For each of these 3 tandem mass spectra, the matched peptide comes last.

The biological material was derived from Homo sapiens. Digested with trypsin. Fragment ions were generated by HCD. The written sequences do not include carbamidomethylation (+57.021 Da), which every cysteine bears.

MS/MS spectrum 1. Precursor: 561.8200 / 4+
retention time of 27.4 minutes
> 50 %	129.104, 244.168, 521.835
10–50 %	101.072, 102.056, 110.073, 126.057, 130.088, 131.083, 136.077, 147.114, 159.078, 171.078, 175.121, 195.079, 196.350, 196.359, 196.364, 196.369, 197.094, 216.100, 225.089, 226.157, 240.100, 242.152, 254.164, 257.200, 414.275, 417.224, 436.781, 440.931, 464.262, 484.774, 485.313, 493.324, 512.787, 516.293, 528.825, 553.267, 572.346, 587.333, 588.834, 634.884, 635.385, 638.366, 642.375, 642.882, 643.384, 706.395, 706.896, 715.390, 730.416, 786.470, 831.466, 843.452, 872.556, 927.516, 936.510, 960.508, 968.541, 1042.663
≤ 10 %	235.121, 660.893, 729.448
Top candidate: KKPRPPPALGLEETSASAGLPK
Certainty: fairly confident
Theoretical neutral mass: 2243.2638 Da; From protein: Protein SETSIP (SETSIP, P0DME0); Taxon: Homo sapiens; Order not fixed by the main ion series: P3-A8, L11-E12, G19-L20
Peak annotations:
mz,ion
102.056,Imm-E
129.104,b2 2+
130.088,y1-NH3
131.083,SA-CO internal
147.114,y1
159.078,SA internal
216.100,SAG internal
226.157,y2-H2O
242.152,ALG internal
244.168,y2
254.164,PR internal
257.200,b2
414.275,y4
436.781,b8 2+
485.313,y5
493.324,b9 2+
521.835,b10 2+
572.346,y6
587.333,b17 3+
643.384,y7
730.416,y8
831.466,y9
872.556,b8
960.508,y10
1042.663,b10

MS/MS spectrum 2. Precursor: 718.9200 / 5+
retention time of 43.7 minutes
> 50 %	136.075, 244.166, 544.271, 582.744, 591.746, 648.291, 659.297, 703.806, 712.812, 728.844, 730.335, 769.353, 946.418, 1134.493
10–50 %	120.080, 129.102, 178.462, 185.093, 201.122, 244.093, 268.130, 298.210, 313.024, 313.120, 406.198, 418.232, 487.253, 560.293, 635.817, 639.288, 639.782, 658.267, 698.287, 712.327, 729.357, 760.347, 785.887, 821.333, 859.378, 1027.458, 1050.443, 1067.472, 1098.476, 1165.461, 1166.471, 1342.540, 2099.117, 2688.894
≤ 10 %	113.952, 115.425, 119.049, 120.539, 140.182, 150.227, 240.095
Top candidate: QEVESHEEVDLELPSTENEYVSTSEADGGGEPK
Certainty: fairly confident
Theoretical neutral mass: 3589.5704 Da; From protein: WW domain-binding protein 4 (WBP4, O75554); Taxon: Homo sapiens; Order not fixed by the main ion series: Q1-V9, P14-V21, S22-T23, G29-E31, P32-K33
Peak annotations:
mz,ion
129.102,y1-H2O
136.075,Imm-Y
185.093,PS internal
240.095,b2-H2O
244.093,EN internal
244.166,y2
487.253,y5
544.271,y6
582.744,b10-H2O 2+
591.746,b10 2+
639.288,b11-H2O 2+
639.782,b11-NH3 2+
648.291,b11 2+
658.267,PSTENE internal
659.297,y7
703.806,b12-H2O 2+
712.327,y8-H2O
712.812,b12 2+
730.335,y8
760.347,b13-H2O 2+
769.353,b13 2+
821.333,b7-H2O
859.378,y9
946.418,y10
1027.458,y20 2+
1050.443,b9-NH3
1067.472,b9
1134.493,y12
1165.461,b10-NH3
1166.471,b10-NH3 iso1

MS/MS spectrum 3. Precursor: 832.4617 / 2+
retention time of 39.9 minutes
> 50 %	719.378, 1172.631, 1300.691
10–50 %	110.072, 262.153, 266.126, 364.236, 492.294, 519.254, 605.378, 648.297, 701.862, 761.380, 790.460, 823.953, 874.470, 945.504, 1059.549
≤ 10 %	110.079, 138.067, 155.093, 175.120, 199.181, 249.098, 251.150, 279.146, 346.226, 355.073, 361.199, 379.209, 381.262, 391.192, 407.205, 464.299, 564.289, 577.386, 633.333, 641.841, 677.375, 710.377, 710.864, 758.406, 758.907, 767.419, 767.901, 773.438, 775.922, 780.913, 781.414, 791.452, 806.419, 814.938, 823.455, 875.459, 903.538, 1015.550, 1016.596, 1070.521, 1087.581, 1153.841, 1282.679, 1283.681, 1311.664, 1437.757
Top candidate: LLHQLNALLEQESR
Certainty: confident
Theoretical neutral mass: 1662.9053 Da; From protein: Cyclin-G1 (CCNG1, P51959); Taxon: Homo sapiens; Order not fixed by the main ion series: none
Peak annotations:
mz,ion
110.072,Imm-H
175.120,y1
199.181,a2
251.150,LH internal
262.153,y2
266.126,HQ internal
346.226,b3-H2O
364.236,b3
379.209,LHQ internal
391.192,y3
464.299,a4
492.294,b4
519.254,y4
577.386,a5
605.378,b5
641.841,y11-H2O 2+
648.297,y5
710.377,y12-H2O 2+
710.864,y12-NH3 2+
719.378,y12 2+
761.380,y6
773.438,b7-NH3
775.922,y13 2+
790.460,b7
823.455,precursor-H2O 2+
823.953,precursor-NH3 2+
874.470,y7
903.538,b8
945.504,y8
1059.549,y9
1172.631,y10
1282.679,y11-H2O
1300.691,y11
1437.757,y12